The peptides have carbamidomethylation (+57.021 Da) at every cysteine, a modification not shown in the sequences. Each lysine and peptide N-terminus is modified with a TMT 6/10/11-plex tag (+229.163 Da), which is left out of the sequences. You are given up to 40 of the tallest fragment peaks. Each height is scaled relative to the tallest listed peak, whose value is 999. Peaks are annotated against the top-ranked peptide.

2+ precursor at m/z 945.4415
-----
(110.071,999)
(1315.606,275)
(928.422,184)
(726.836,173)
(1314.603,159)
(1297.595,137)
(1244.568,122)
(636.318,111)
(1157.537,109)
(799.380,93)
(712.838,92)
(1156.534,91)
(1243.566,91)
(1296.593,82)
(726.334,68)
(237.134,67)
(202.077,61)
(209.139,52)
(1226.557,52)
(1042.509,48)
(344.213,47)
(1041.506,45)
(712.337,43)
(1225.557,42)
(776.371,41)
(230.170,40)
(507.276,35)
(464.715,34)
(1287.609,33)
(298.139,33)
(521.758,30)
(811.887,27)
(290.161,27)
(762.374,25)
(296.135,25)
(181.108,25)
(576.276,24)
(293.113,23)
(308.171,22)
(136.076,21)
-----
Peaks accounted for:
y5	576.276
b1 +N	344.213
b2 +Y	507.276
b3 +E	636.318
b4 +Y	799.380
b5 +E	928.422
b6 +L	1041.506
b7 +D	1156.534
b8 +S	1243.566
b9 +A	1314.603
b10²⁺ +H	726.334
b8-H2O	1225.557
b9-H2O	1296.593
internal HV-CO	209.139
internal HV	237.134
internal YE	293.113
internal SAH	296.135
internal AHV	308.171
immonium H	110.071
immonium Y	136.076
whole tag	230.170
b6 M+1	1042.509
b7 M+1	1157.537
b8-H2O M+1	1226.557
b8 M+1	1244.568
Best match: NYEYELDSAHVASY [0.99]
Mods: only the fixed ones
Chemical formula: C82[13C]4H121N18[15N]O29
Theoretical neutral mass: 1888.8682 Da
Mass error: +0.1 ppm
Share of listed intensity explained: 72%
Protein: Catalase (EU348_13065, A0A411DP06)
Residues: 398-411
Precursor neutral mass: 1888.868 Da
Termini: one end was not made by the enzyme
Order taken from the database: V11-Y14

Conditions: Sample: Chryseobacterium sp. P567. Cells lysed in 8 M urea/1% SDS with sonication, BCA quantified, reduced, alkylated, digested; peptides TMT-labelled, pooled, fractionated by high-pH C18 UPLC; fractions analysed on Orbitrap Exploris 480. Experimental condition: strain: WX1; material: cells; time: 24 h; medium: doxycycline degradation medium. The peptides result from digestion with trypsin. Instrument and fragmentation method: Orbitrap Exploris 480, HCD.